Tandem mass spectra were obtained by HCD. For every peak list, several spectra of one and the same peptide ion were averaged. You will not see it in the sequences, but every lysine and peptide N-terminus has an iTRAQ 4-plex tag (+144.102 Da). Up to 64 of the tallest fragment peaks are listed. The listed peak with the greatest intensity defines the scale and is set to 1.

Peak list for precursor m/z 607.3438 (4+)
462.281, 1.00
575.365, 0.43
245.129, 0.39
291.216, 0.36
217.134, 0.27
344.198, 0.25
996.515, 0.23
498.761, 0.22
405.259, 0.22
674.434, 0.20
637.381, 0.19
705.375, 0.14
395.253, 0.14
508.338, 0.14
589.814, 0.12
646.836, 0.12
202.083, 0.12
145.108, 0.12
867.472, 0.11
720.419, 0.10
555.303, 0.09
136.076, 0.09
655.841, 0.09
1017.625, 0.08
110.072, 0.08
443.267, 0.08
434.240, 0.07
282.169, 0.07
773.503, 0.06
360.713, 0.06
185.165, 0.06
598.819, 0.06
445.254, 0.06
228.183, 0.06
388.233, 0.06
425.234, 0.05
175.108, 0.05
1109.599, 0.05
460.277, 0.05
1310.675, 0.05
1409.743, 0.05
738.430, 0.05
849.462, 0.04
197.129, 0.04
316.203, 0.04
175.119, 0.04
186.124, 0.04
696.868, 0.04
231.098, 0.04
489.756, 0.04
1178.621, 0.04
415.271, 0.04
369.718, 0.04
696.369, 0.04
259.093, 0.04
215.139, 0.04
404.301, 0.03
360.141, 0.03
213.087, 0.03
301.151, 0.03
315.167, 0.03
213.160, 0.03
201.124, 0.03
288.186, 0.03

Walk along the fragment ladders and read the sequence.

In neutral form, the 4+ precursor at m/z 607.3438 has a mass of 2425.346 Da.

y series from the C-terminal end, starting value H2O + H+ (19.018):
y1 291.216: +272.198 = K(+144.10)
y2 405.259: +114.043 = N
y3 462.281: +57.022 = G
y4 575.365: +113.084 = L/I
y5 674.434: +99.069 = V
y6 773.503: +99.069 = V
y8 1017.625: +244.122 = maybe F + P, or L/I + M; order not shown
From the last y ion to the whole peptide (MH+): 1408.73 = a gap, left open

b series, N-terminal residue first, counted from a proton (1.007):
b1 282.169: +281.162 = H with the terminal +144.10
b2 395.253: +113.084 = L/I
b3 508.338: +113.085 = L/I
b4 637.381: +129.043 = E
b5 738.430: +101.049 = T
b6 867.472: +129.042 = E
b7 996.515: +129.043 = E
b8 1109.599: +113.084 = L/I
b10 1310.675: +201.076 = maybe N + S; order not shown
b11 1409.743: +99.068 = V

These steps get as far as HLLETEEL{201.076}V{244.122}VVLGNK, leaving the gaps open. Leu and Ile weigh the same, so both are written L.

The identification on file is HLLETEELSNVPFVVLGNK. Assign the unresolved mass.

SN weighs 201.075, for the gap of 201.076.
PF weighs 244.121, for the gap of 244.122.
Total: 2425.346 Da calculated, 2425.346 Da from the precursor.

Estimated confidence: confident, 99%
Fragment assignments:
  462.281 y3
  575.365 y4
  245.129 int PF
  291.216 y1
  217.134 int PF-CO
  344.198 int VPF
  996.515 b7
  498.761 b7++
  405.259 y2
  674.434 y5
  637.381 b4
  705.375 b11++
  395.253 b2
  508.338 b3
  589.814 b9-H2O++
  646.836 b10-H2O++
  202.083 int SN
  145.108 tag ion
  867.472 b6
  720.419 b5-H2O
  555.303 b8++
  655.841 b10++
  1017.625 y8
  110.072 Imm-H
  443.267 int VPFV
  434.240 b6++
  282.169 b1
  773.503 y6
  360.713 b5-H2O++
  185.165 int VL-CO
  598.819 b9++
  445.254 y3-NH3
  388.233 y2-NH3
  425.234 b6-H2O++
  1109.599 b8
  1310.675 b10
  1409.743 b11
  738.430 b5
  849.462 b6-H2O
  197.129 int VP
  696.868 b11-NH3++
  231.098 int ET
  489.756 b7-H2O++
  1178.621 b9-H2O
  369.718 b5++
  696.369 b11-H2O++
  259.093 int EE
  360.141 int ETE
  213.087 int ET-H2O
  301.151 int SNV
  315.167 int LSN
  213.160 int VL
  201.124 int LS
  288.186 y4++